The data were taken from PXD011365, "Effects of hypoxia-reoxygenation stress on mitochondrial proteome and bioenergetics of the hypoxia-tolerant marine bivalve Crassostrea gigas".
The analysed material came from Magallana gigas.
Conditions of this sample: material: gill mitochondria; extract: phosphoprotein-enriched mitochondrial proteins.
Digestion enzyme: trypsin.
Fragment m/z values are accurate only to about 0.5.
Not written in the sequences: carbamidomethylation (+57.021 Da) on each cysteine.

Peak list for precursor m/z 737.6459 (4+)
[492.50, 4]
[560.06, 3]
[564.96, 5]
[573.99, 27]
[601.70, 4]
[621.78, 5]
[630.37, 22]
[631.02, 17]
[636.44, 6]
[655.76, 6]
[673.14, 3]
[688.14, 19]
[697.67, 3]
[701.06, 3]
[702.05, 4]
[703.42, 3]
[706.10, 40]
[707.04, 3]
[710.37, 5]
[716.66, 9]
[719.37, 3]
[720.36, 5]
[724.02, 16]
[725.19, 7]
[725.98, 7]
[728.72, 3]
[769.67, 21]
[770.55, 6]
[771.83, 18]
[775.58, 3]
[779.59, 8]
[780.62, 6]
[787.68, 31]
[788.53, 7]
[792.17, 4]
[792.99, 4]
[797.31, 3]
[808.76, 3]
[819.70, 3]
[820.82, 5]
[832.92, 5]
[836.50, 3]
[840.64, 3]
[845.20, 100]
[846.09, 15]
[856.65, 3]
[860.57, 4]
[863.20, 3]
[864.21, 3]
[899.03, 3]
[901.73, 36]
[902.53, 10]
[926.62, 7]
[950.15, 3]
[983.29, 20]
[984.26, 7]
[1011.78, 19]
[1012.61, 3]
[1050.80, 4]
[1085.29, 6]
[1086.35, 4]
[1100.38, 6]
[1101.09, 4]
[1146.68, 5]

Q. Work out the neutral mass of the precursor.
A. Computed: 2946.554 Da. Method: (m/z − 1.00728) × 4.

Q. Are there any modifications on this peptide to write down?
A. No reportable modification.

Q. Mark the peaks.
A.
| m/z | ion |
|---|---|
| 636.44 | y(5) |
| 706.10 | y(13)²⁺ |
| 787.68 | y(14)²⁺ |
| 845.20 | y(15)²⁺ |
| 901.73 | y(16)²⁺ |
| 983.29 | y(17)²⁺ |
| 1011.78 | y(18)²⁺ |
| 724.02 | y(19)³⁺ |
| 779.59 | b(7) |
| 926.62 | b(8) |
| 1146.68 | b(10) |
| 573.99 | b(10)²⁺ |
| 630.37 | b(11)²⁺ |
| 688.14 | b(12)²⁺ |
| 769.67 | b(13)²⁺ |
| 771.83 | b(21)³⁺ |

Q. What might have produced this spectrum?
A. {"IVRPLTVFGYLDYPAGHAEVLFENVK": 0.99}